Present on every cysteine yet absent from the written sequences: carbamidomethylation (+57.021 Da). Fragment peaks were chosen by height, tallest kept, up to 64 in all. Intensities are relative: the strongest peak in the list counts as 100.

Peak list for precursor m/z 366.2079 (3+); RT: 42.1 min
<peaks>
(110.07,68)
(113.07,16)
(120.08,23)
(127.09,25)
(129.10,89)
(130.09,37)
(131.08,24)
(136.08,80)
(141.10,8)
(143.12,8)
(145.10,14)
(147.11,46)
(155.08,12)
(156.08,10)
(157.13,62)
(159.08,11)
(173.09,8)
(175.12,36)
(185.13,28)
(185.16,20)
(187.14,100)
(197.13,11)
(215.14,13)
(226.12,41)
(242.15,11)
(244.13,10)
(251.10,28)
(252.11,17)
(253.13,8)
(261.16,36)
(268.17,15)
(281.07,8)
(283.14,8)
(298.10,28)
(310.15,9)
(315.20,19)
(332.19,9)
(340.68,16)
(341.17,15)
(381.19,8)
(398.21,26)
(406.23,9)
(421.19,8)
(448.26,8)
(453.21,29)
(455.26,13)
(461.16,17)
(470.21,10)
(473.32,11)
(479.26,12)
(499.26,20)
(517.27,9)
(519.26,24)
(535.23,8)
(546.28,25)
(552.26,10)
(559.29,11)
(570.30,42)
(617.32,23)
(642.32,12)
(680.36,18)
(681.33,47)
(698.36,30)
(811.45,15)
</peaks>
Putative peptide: LATLQATHNK
ID confidence: firm
PTMs: none
Formula: C47H81N15O15
Error: -1.6 ppm
Explained intensity: 44%
Bond coverage: 8 of 9
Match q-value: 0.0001
Taxon: Mus musculus
Measured neutral mass: 1095.602 Da
Order taken from the database: L1-A2
Matched peaks:
110.07: imm(H)
129.10: y1-H2O
130.09: y1-NH3
131.08: y2++
147.11: y1
157.13: a2
185.13: b2
244.13: y2-NH3
261.16: y2
268.17: b3-H2O
310.15: ATH internal
340.68: y6-H2O++
341.17: y6-NH3++
381.19: y3-NH3
398.21: y3
406.23: y7++
499.26: y4
570.30: y5
681.33: y6-NH3
698.36: y6
811.45: y7

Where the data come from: Biological source: Mus musculus. The protease here was trypsin. Acquisition: HCD on Orbitrap Exploris 480.